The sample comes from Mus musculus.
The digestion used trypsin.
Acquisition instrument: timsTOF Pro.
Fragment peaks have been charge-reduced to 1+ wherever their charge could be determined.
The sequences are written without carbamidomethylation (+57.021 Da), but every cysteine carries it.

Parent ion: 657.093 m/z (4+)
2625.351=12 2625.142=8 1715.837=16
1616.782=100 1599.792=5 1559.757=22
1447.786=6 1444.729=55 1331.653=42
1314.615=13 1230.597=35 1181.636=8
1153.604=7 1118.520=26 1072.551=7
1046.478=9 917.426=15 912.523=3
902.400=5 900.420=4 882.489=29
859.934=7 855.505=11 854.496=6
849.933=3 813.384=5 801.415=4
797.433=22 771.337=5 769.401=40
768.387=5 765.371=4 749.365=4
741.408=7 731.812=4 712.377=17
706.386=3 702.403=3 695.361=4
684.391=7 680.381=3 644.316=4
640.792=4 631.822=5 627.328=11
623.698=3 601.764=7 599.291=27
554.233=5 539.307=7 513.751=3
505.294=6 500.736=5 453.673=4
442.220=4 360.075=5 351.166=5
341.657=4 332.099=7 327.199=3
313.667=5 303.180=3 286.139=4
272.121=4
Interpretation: M[Oxidation]RE[Dehydrated]VLLGIVGDLTIAESNCPRGAR, outside chance, 35%
What each peak is: 303.180: y3, 917.426: y8, 1046.478: y9, 1230.597: y11, 1331.653: y12, 1444.729: y13, 1559.757: y14, 1616.782: y15, 1715.837: y16, 627.328: b5, 797.433: b7, 505.294: b9^2+, 1181.636: b11, 539.307: y5-NH3, 813.384: y7-NH3, 900.420: y8-NH3, 1314.615: y12-NH3, 2625.351: parent, 286.139: GDL internal